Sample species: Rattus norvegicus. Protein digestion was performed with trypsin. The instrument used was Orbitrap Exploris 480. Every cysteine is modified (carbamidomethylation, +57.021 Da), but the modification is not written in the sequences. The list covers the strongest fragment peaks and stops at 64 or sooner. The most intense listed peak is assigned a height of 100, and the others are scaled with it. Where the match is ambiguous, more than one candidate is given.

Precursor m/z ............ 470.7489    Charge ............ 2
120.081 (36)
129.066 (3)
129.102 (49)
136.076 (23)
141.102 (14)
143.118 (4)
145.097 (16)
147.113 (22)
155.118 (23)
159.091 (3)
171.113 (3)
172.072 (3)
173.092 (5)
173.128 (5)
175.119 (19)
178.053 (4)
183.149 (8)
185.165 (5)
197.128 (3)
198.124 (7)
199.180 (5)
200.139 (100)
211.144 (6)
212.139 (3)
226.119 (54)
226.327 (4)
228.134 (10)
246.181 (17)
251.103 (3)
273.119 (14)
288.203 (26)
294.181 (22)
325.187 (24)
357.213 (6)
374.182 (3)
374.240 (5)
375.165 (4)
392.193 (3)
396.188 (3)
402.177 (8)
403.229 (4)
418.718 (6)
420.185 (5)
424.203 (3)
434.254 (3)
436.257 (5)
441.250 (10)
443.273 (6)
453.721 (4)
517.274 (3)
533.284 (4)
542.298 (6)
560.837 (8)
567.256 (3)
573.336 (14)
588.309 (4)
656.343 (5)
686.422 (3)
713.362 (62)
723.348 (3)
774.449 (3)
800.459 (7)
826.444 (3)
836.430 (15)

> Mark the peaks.
120.081 = F immonium | 129.102 = y1-H2O+ | 147.113 = y1+ | 200.139 = a2+ | 228.134 = b2+ | 273.119 = internal GNT | 294.181 = y2+ | 420.185 = internal GNTF | 441.250 = y3+ | 542.298 = y4+ | 656.343 = y5+ | 713.362 = y6+ | 826.444 = y7+

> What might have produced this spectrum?
1) NIGNTFFK | 99%
Likely also present: TAM[Oxidation]KYNLGLDLR (3+), giving 173.092 = b2+ | 175.119 = y1+ | 288.203 = y2+ | 403.229 = y3+ | 573.336 = y5+ | 686.422 = y6+ | 800.459 = y7+